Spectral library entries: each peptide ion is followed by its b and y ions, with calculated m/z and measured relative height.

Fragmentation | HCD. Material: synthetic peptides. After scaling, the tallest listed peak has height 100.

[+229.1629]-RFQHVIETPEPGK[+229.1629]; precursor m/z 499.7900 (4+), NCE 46
265.679	24	y3 2+
331.203	9	b3 2+
376.276	25	y1
378.726	2	y5 2+
399.732	100	b4 2+
433.297	85	y2
449.266	67	b5 2+
505.809	26	b6 2+
530.350	66	y3
533.340	3	b2
570.330	24	b7 2+
620.854	2	b8 2+
659.393	1	y4
661.398	12	b3
756.445	1	y5
782.428	3	b11 2+
798.457	23	b4
897.526	5	b5

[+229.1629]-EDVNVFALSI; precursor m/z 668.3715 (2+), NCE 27
132.102	5	y1
219.134	51	y2
332.218	13	y3
403.255	2	y4
474.240	3	b2
550.324	2	y5
573.308	3	b3
687.351	32	b4
786.419	100	b5
933.488	38	b6
1004.525	95	b7
1117.609	25	b8
1204.641	2	b9

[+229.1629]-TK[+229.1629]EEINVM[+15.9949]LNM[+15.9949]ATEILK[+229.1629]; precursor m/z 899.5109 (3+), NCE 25
376.276	92	y1
473.784	15	b4 2+
489.360	100	y2
530.326	15	b5 2+
587.348	23	b6 2+
602.444	62	y3
636.882	62	b7 2+
710.400	77	b8 2+
712.888	15	y10 2+
731.486	62	y4
762.422	15	y11 2+
766.942	77	b9 2+
819.444	8	y12 2+
823.963	77	b10 2+
832.534	92	y5
897.481	77	b11 2+
903.571	69	y6
932.999	85	b12 2+
946.561	8	b4
983.523	46	b13 2+
1048.044	62	b14 2+
1050.607	31	y7
1059.645	8	b5
1104.586	69	b15 2+
1161.128	38	b16 2+
1164.650	46	y8
1173.688	15	b6
1272.756	23	b7
1277.734	23	y9
1419.792	15	b8
1532.876	8	b9

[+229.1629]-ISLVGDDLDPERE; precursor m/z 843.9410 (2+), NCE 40
148.060	2	y1
304.162	10	y2
343.254	16	b1
430.286	21	b2
530.257	100	y4
543.370	23	b3
642.439	11	b4
699.460	4	b5
758.368	5	y6
814.487	5	b6
873.395	7	y7
929.514	6	b7
988.422	1	y8
1157.625	7	b9

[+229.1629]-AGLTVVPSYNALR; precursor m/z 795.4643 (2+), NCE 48
175.119	76	y1
288.203	11	y2
301.207	45	b1
358.229	64	b2
359.240	12	y3
471.313	61	b3
473.283	5	y4
572.361	100	b4
636.346	5	y5
671.429	53	b5
723.378	2	y6
770.497	22	b6
820.431	13	y7
919.500	5	y8
954.582	2	b8
1018.568	3	y9
1119.616	3	y10
1289.721	2	y12

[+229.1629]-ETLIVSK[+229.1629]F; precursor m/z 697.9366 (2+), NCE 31
359.213	64	b1
460.260	44	b2
523.344	38	y2
573.345	76	b3
610.376	72	y3
615.397	61	b7 2+
686.429	100	b4
709.445	100	y4
785.497	61	b5
822.529	52	y5
872.529	18	b6
935.613	29	y6
1036.660	50	y7